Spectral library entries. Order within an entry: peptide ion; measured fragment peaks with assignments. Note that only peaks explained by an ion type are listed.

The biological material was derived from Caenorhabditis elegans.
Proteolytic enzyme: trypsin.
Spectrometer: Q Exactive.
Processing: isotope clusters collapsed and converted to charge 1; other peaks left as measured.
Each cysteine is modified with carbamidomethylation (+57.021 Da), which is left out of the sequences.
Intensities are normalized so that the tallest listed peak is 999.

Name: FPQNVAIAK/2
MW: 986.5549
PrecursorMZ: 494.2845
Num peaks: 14
147.11 193 y1
201.12 48 y2-NH3
217.13 58 a2
218.15 90 y2
226.12 132 internal PQ
245.13 47 b2
331.23 27 y3
402.27 41 y4
412.24 50 y8-NH3²⁺
510.27 50 internal PQNVA
615.38 84 y6
726.42 61 y7-NH3
743.44 73 y7
840.49 999 y8
Estimated probability: 0.99